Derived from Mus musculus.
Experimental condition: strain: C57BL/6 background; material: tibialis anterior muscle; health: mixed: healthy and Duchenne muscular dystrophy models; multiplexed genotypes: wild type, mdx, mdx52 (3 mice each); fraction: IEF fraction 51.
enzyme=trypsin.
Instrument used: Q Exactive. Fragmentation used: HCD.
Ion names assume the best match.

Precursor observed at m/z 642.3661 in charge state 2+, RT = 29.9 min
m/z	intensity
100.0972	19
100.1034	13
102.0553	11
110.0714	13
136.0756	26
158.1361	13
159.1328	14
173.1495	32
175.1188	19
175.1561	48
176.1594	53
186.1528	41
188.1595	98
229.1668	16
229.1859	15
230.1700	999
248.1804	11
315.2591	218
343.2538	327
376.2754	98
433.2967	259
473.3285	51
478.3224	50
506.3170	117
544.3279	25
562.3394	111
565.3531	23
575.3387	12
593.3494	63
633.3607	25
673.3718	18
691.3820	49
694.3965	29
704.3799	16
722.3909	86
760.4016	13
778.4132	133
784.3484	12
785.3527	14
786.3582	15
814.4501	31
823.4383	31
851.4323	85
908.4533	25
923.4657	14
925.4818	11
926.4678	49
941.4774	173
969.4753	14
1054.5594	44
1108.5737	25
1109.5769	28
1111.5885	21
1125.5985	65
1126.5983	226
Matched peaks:
y1 +K[+229.1629]	376.2754
y2 +G	433.2967
y3 +E	562.3394
y4 +E	691.3820
y5 +S	778.4132
y6 +Y	941.4774
b1 +[+229.1629]-L	343.2538
b2 +Y	506.3170
b3 +S	593.3494
b4 +E	722.3909
b5 +E	851.4323
b6 +G	908.4533
y3-H2O	544.3279
y4-H2O	673.3718
y5-H2O	760.4016
y6-H2O	923.4657
b3-H2O	575.3387
b4-H2O	704.3799
a1	315.2591
a2	478.3224
a3	565.3531
a4	694.3965
a5	823.4383
parent-H2O²⁺	633.3607
immonium E	102.0553
immonium Y	136.0756
intact tag	230.1700
Proposed peptide: [+229.1629]-LYSEEGK[+229.1629] (almost certain)
Elemental formula: C52[13C]8H96N10[15N]2O18; Precursor mass error: +0.1 ppm; Residues the ladder does not order: none